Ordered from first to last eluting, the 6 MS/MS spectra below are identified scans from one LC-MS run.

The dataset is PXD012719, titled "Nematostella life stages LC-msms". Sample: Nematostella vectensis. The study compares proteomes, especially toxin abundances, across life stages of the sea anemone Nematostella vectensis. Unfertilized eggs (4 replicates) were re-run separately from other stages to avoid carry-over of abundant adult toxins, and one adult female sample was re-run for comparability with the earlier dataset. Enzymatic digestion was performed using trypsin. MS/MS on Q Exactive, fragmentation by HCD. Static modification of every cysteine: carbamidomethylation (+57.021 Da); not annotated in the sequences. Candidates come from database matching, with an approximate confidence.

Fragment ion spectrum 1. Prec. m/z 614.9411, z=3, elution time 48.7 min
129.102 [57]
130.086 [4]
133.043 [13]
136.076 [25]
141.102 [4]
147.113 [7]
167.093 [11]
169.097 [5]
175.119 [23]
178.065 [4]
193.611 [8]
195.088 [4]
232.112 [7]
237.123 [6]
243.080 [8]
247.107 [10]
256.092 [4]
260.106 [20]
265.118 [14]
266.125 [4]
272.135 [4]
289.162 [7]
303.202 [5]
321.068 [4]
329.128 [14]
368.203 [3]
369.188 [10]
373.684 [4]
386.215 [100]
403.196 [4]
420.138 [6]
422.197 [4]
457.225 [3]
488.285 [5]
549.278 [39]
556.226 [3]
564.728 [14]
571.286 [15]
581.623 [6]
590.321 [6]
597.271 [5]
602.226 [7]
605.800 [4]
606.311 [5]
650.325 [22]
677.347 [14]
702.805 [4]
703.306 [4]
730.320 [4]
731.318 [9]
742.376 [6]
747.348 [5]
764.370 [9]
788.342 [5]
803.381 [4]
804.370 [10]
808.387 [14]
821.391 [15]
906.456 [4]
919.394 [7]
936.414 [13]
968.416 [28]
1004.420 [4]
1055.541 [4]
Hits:
* EYKPACGTDGNTYPNR 99%
Assigned peaks:
129.102 [57] (none)
130.086 [4] (none)
133.043 [13] (immonium C(cam))
136.076 [25] (immonium Y)
141.102 [4] (PA-CO internal)
147.113 [7] (none)
167.093 [11] (none)
169.097 [5] (PA internal)
175.119 [23] (y1)
178.065 [4] (none)
193.611 [8] (y3^2+)
195.088 [4] (none)
232.112 [7] (none)
237.123 [6] (none)
243.080 [8] (none)
247.107 [10] (none)
256.092 [4] (none)
260.106 [20] (none)
265.118 [14] (a2)
266.125 [4] (none)
272.135 [4] (y2-NH3)
289.162 [7] (y2)
303.202 [5] (none)
321.068 [4] (none)
329.128 [14] (PAC internal)
368.203 [3] (y3-H2O)
369.188 [10] (y3-NH3)
373.684 [4] (y6-H2O^2+)
386.215 [100] (y3)
403.196 [4] (b3-H2O)
420.138 [6] (none)
422.197 [4] (none)
457.225 [3] (KPAC internal)
488.285 [5] (none)
549.278 [39] (y4)
556.226 [3] (none)
564.728 [14] (none)
571.286 [15] (b5-H2O)
581.623 [6] (none)
590.321 [6] (none)
597.271 [5] (none)
602.226 [7] (PACGTD internal)
605.800 [4] (none)
606.311 [5] (none)
650.325 [22] (y5)
677.347 [14] (none)
702.805 [4] (y13-H2O^2+)
703.306 [4] (y13-H2O^2+ M+1)
730.320 [4] (none)
731.318 [9] (b6-H2O)
742.376 [6] (none)
747.348 [5] (y6-NH3)
764.370 [9] (y6)
788.342 [5] (b7-H2O)
803.381 [4] (y7-H2O)
804.370 [10] (y7-NH3)
808.387 [14] (none)
821.391 [15] (y7)
906.456 [4] (none)
919.394 [7] (y8-NH3)
936.414 [13] (y8)
968.416 [28] (none)
1004.420 [4] (b9-H2O)
1055.541 [4] (none)

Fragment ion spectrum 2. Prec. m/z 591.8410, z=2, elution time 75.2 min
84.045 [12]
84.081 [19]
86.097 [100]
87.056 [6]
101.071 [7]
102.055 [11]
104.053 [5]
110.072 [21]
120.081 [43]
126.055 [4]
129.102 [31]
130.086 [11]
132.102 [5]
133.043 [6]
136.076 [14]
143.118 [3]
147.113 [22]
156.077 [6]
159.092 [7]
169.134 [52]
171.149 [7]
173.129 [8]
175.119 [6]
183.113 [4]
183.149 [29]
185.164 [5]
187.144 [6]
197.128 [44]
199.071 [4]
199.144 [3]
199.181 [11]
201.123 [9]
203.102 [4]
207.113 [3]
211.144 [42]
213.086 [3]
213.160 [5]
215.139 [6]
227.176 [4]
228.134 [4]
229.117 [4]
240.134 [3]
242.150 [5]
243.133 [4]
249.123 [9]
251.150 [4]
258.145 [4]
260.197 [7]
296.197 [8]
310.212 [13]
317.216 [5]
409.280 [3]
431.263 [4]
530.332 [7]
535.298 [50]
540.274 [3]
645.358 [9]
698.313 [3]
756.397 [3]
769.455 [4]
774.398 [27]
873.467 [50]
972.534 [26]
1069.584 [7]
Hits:
* LPVVEDVNGIK 99%
Assigned peaks:
84.045 [12] (immonium E-H2O)
84.081 [19] (immonium K-NH3)
86.097 [100] (immonium L/I)
87.056 [6] (immonium N)
101.071 [7] (none)
102.055 [11] (immonium E)
104.053 [5] (none)
110.072 [21] (none)
120.081 [43] (none)
126.055 [4] (none)
129.102 [31] (y1-H2O)
130.086 [11] (y1-NH3)
132.102 [5] (none)
133.043 [6] (none)
136.076 [14] (none)
143.118 [3] (none)
147.113 [22] (y1)
156.077 [6] (none)
159.092 [7] (none)
169.134 [52] (PV-CO internal)
171.149 [7] (VV-CO internal)
173.129 [8] (none)
175.119 [6] (none)
183.113 [4] (none)
183.149 [29] (a2)
185.164 [5] (none)
187.144 [6] (none)
197.128 [44] (PV internal)
199.071 [4] (none)
199.144 [3] (VV internal)
199.181 [11] (none)
201.123 [9] (VE-CO internal)
203.102 [4] (none)
207.113 [3] (none)
211.144 [42] (b2)
213.086 [3] (none)
213.160 [5] (none)
215.139 [6] (none)
227.176 [4] (none)
228.134 [4] (none)
229.117 [4] (VE internal)
240.134 [3] (none)
242.150 [5] (none)
243.133 [4] (none)
249.123 [9] (none)
251.150 [4] (none)
258.145 [4] (none)
260.197 [7] (y2)
296.197 [8] (PVV internal)
310.212 [13] (b3)
317.216 [5] (y3)
409.280 [3] (b4)
431.263 [4] (y4)
530.332 [7] (y5)
535.298 [50] (y10^2+)
540.274 [3] (none)
645.358 [9] (y6)
698.313 [3] (none)
756.397 [3] (none)
769.455 [4] (none)
774.398 [27] (y7)
873.467 [50] (y8)
972.534 [26] (y9)
1069.584 [7] (y10)

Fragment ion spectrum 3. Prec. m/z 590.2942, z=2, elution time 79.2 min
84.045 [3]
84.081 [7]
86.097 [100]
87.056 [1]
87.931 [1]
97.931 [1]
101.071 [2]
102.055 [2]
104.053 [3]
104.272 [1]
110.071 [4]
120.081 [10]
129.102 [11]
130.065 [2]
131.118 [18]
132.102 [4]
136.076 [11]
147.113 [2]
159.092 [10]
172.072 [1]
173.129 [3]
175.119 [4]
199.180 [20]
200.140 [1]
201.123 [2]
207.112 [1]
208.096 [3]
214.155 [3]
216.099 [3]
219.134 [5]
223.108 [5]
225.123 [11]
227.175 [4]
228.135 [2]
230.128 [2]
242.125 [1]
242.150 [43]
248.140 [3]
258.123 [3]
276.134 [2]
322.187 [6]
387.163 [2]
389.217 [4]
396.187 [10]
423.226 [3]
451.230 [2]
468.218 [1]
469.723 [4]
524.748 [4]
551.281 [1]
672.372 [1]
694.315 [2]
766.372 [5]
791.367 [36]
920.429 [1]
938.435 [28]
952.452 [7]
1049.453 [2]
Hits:
* IQFPNEEFR 99%
Assigned peaks:
84.045 [3] (immonium E-H2O)
84.081 [7] (none)
86.097 [100] (immonium L/I)
87.056 [1] (immonium N)
87.931 [1] (none)
97.931 [1] (none)
101.071 [2] (immonium Q)
102.055 [2] (immonium E)
104.053 [3] (none)
104.272 [1] (none)
110.071 [4] (none)
120.081 [10] (immonium F)
129.102 [11] (none)
130.065 [2] (none)
131.118 [18] (none)
132.102 [4] (none)
136.076 [11] (none)
147.113 [2] (none)
159.092 [10] (none)
172.072 [1] (none)
173.129 [3] (none)
175.119 [4] (y1)
199.180 [20] (none)
200.140 [1] (none)
201.123 [2] (none)
207.112 [1] (none)
208.096 [3] (none)
214.155 [3] (a2)
216.099 [3] (none)
219.134 [5] (none)
223.108 [5] (none)
225.123 [11] (b2-NH3)
227.175 [4] (none)
228.135 [2] (none)
230.128 [2] (none)
242.125 [1] (none)
242.150 [43] (b2)
248.140 [3] (QF-CO internal)
258.123 [3] (none)
276.134 [2] (QF internal)
322.187 [6] (y2)
387.163 [2] (none)
389.217 [4] (b3)
396.187 [10] (y6^2+)
423.226 [3] (none)
451.230 [2] (y3)
468.218 [1] (none)
469.723 [4] (y7^2+)
524.748 [4] (y8-H2O^2+)
551.281 [1] (none)
672.372 [1] (none)
694.315 [2] (y5)
766.372 [5] (none)
791.367 [36] (y6)
920.429 [1] (y7-H2O)
938.435 [28] (y7)
952.452 [7] (none)
1049.453 [2] (none)

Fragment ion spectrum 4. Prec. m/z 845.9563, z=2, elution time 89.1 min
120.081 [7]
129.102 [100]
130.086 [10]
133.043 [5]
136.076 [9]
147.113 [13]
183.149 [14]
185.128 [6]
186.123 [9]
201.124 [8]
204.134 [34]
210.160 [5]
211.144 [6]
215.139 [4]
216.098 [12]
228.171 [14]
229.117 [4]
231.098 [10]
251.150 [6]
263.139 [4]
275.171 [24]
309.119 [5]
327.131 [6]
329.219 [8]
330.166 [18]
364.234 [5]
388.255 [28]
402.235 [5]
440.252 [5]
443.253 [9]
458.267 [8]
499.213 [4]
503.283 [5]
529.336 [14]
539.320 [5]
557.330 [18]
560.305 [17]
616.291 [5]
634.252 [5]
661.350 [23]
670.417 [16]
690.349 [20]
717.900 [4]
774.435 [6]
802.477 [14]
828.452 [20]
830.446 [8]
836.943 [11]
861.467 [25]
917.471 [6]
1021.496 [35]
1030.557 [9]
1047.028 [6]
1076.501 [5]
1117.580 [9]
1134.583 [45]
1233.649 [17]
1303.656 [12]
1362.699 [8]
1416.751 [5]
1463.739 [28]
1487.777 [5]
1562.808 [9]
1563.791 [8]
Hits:
* KVTEVLCSLTGDLAGK 99%
Assigned peaks:
120.081 [7] (none)
129.102 [100] (y1-H2O)
130.086 [10] (y1-NH3)
133.043 [5] (immonium C(cam))
136.076 [9] (none)
147.113 [13] (y1)
183.149 [14] (none)
185.128 [6] (LA internal)
186.123 [9] (y2-H2O)
201.124 [8] (VT internal)
204.134 [34] (y2)
210.160 [5] (b2-H2O)
211.144 [6] (b2-NH3)
215.139 [4] (LT internal)
216.098 [12] (none)
228.171 [14] (b2)
229.117 [4] (EV internal)
231.098 [10] (TE internal)
251.150 [6] (none)
263.139 [4] (none)
275.171 [24] (y3)
309.119 [5] (none)
327.131 [6] (none)
329.219 [8] (b3)
330.166 [18] (VTE internal)
364.234 [5] (none)
388.255 [28] (y4)
402.235 [5] (none)
440.252 [5] (b4-H2O)
443.253 [9] (TEVL internal)
458.267 [8] (none)
499.213 [4] (none)
503.283 [5] (y5)
529.336 [14] (a5)
539.320 [5] (b5-H2O)
557.330 [18] (b5)
560.305 [17] (y6)
616.291 [5] (none)
634.252 [5] (none)
661.350 [23] (y7)
670.417 [16] (b6)
690.349 [20] (none)
717.900 [4] (none)
774.435 [6] (y8)
802.477 [14] (none)
828.452 [20] (none)
830.446 [8] (b7)
836.943 [11] (precursor-H2O^2+)
861.467 [25] (y9)
917.471 [6] (b8)
1021.496 [35] (y10)
1030.557 [9] (b9)
1047.028 [6] (none)
1076.501 [5] (none)
1117.580 [9] (none)
1134.583 [45] (y11)
1233.649 [17] (y12)
1303.656 [12] (b12)
1362.699 [8] (y13)
1416.751 [5] (b13)
1463.739 [28] (y14)
1487.777 [5] (b14)
1562.808 [9] (y15)
1563.791 [8] (none)

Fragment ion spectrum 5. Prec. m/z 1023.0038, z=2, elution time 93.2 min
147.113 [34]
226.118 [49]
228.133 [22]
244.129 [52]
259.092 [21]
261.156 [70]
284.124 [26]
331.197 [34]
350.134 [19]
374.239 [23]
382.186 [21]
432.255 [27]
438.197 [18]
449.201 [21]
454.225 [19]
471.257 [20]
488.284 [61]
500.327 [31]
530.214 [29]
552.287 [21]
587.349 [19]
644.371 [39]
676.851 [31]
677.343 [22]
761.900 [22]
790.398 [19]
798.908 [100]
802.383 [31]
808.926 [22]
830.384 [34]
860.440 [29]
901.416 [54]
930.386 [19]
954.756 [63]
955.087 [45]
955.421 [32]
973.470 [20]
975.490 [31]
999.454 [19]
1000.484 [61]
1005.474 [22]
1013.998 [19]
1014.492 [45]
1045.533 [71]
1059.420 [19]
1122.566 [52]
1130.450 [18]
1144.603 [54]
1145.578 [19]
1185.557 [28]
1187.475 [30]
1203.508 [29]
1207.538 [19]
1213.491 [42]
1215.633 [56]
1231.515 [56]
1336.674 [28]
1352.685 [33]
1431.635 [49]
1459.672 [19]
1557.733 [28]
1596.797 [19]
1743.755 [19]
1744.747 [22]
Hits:
* VSFDPFHAVGQSEGVNLNK 99%
Assigned peaks:
147.113 [34] (y1)
226.118 [49] (none)
228.133 [22] (NL internal)
244.129 [52] (y2-NH3)
259.092 [21] (none)
261.156 [70] (y2)
284.124 [26] (none)
331.197 [34] (none)
350.134 [19] (SFD internal)
374.239 [23] (y3)
382.186 [21] (PFH internal)
432.255 [27] (none)
438.197 [18] (none)
449.201 [21] (b4)
454.225 [19] (none)
471.257 [20] (y4-NH3)
488.284 [61] (y4)
500.327 [31] (none)
530.214 [29] (none)
552.287 [21] (none)
587.349 [19] (y5)
644.371 [39] (y6)
676.851 [31] (y13^2+)
677.343 [22] (none)
761.900 [22] (none)
790.398 [19] (y15-NH3^2+)
798.908 [100] (y15^2+)
802.383 [31] (a7)
808.926 [22] (none)
830.384 [34] (b7)
860.440 [29] (y8)
901.416 [54] (b8)
930.386 [19] (none)
954.756 [63] (none)
955.087 [45] (none)
955.421 [32] (none)
973.470 [20] (y18^2+)
975.490 [31] (none)
999.454 [19] (none)
1000.484 [61] (b9)
1005.474 [22] (none)
1013.998 [19] (precursor-H2O^2+)
1014.492 [45] (precursor-NH3^2+)
1045.533 [71] (y10)
1059.420 [19] (none)
1122.566 [52] (none)
1130.450 [18] (none)
1144.603 [54] (y11)
1145.578 [19] (none)
1185.557 [28] (b11)
1187.475 [30] (none)
1203.508 [29] (none)
1207.538 [19] (none)
1213.491 [42] (none)
1215.633 [56] (y12)
1231.515 [56] (none)
1336.674 [28] (none)
1352.685 [33] (y13)
1431.635 [49] (none)
1459.672 [19] (none)
1557.733 [28] (b15)
1596.797 [19] (y15)
1743.755 [19] (none)
1744.747 [22] (none)

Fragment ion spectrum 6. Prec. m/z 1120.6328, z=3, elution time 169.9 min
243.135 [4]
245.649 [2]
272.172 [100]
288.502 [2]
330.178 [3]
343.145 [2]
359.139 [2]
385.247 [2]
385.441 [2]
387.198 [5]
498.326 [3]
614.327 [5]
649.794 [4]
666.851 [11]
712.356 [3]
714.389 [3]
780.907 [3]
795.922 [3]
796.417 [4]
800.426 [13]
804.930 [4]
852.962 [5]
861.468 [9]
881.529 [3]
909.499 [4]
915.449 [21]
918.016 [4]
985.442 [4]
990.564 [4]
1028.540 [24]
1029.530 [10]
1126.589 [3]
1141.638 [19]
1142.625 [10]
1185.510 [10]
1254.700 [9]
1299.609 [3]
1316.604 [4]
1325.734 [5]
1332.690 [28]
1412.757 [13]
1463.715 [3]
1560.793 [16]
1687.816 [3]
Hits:
* ILSNKPDLLDNQVTGLLLSAILLDSVNLDPR 90%
Assigned peaks:
243.135 [4] (none)
245.649 [2] (none)
272.172 [100] (y2)
288.502 [2] (none)
330.178 [3] (SNK internal)
343.145 [2] (none)
359.139 [2] (none)
385.247 [2] (TGLL internal)
385.441 [2] (none)
387.198 [5] (y3)
498.326 [3] (none)
614.327 [5] (y5)
649.794 [4] (none)
666.851 [11] (none)
712.356 [3] (none)
714.389 [3] (none)
780.907 [3] (none)
795.922 [3] (b15-H2O^2+)
796.417 [4] (b15-NH3^2+)
800.426 [13] (y7)
804.930 [4] (b15^2+)
852.962 [5] (b16-NH3^2+)
861.468 [9] (b16^2+)
881.529 [3] (none)
909.499 [4] (b17-NH3^2+)
915.449 [21] (y8)
918.016 [4] (b17^2+)
985.442 [4] (none)
990.564 [4] (none)
1028.540 [24] (y9)
1029.530 [10] (none)
1126.589 [3] (none)
1141.638 [19] (y10)
1142.625 [10] (none)
1185.510 [10] (none)
1254.700 [9] (y11)
1299.609 [3] (none)
1316.604 [4] (none)
1325.734 [5] (y12)
1332.690 [28] (none)
1412.757 [13] (y13)
1463.715 [3] (none)
1560.793 [16] (none)
1687.816 [3] (none)